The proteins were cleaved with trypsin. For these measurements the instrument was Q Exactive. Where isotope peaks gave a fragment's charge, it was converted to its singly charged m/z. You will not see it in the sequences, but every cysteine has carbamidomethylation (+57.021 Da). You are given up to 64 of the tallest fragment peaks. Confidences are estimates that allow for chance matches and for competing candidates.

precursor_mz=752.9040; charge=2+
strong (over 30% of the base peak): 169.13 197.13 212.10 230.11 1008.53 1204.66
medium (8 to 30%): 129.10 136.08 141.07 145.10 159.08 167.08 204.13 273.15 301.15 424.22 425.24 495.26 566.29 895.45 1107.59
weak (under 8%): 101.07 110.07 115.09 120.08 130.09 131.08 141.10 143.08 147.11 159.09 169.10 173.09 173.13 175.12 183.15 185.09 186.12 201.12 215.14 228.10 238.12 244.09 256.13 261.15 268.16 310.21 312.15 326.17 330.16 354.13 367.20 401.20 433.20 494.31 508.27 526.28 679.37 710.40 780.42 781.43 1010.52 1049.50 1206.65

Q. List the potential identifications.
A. ASAAPVIDTLAAGYGK
Assignment confidence: confident

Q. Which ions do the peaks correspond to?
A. 147.11 y1, 204.13 y2, 367.20 y3, 424.22 y4, 495.26 y5, 566.29 y6, 679.37 y7, 780.42 y8, 895.45 y9, 1008.53 y10, 1107.59 y11, 1204.66 y12, 159.08 b2, 230.11 b3, 301.15 b4, 129.10 y1-18, 130.09 y1-17, 186.12 y2-18, 141.07 b2-18, 212.10 b3-18, 131.08 a2, 273.15 a4, 115.09 int(AA-28), 141.10 int(AP-28), 143.08 int(AA), 169.10 int(AP), 169.13 int(PV-28), 197.13 int(PV), 215.14 int(TL), 268.16 int(APV), 310.21 int(PVI), 312.15 int(IDT-18), 330.16 int(IDT), 401.20 int(DTLA), 425.24 int(PVID), 526.28 int(PVIDT), 136.08 immonium Y

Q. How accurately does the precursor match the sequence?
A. m/z (calc) = 752.9039; error = +0.1 ppm.

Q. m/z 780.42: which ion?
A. mz=780.42; ion=y8; description=the last 8 residues (TLAAGYGK), charge 1+

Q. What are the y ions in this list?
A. y1, y2, y3, y4, y5, y6, y7, y8, y9, y10, y11 and y12.